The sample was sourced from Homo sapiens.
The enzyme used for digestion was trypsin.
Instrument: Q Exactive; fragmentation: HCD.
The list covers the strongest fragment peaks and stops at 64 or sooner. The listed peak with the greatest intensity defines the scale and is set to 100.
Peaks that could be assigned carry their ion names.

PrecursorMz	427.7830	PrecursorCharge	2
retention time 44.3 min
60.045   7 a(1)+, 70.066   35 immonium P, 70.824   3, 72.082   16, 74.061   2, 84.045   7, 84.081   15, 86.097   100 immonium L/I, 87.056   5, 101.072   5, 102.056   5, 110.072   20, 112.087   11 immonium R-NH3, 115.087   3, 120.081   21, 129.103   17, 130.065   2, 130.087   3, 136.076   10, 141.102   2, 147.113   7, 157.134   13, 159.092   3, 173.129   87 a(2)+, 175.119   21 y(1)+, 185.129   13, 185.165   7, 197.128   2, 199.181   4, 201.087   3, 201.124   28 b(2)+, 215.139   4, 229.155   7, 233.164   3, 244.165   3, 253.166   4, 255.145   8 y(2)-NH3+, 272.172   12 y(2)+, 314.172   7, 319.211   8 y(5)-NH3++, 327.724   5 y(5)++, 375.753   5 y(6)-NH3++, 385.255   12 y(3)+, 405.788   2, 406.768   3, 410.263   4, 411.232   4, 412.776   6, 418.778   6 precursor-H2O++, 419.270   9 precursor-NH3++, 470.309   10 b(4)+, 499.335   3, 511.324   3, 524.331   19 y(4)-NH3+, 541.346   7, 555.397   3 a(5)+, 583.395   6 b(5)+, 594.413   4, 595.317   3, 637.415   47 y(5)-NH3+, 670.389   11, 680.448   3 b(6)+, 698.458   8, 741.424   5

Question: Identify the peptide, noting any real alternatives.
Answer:
1. SLLRLPR	0.85

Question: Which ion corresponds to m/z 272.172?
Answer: Assignment for m/z 272.172: y(2)+, i.e. the last 2 residues (PR), charge 1+.

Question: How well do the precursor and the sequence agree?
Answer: m/z (calc) = 427.7822; error = +2.0 ppm.